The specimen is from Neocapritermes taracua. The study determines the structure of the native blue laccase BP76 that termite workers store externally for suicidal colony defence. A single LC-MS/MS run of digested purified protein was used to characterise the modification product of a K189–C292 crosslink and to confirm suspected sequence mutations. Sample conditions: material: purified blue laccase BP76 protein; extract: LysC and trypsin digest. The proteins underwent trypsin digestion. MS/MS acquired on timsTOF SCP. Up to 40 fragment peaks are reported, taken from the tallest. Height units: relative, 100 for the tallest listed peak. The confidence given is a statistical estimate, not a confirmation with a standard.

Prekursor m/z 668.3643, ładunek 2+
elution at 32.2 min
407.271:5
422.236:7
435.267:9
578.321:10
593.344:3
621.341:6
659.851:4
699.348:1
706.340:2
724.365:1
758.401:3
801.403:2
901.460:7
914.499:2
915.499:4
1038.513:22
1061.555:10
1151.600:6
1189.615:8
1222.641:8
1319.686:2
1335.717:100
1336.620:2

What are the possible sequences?
LAIHWHGVFQK
Est. probability: 99%

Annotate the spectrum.
407.271 -> a4, 422.236 -> y3, 435.267 -> b4, 578.321 -> y5, 621.341 -> b5, 659.851 -> precursor-NH3++, 758.401 -> b6, 901.460 -> y7, 914.499 -> b8, 1038.513 -> y8, 1061.555 -> b9, 1151.600 -> y9, 1189.615 -> b10, 1222.641 -> y10, 1335.717 -> precursor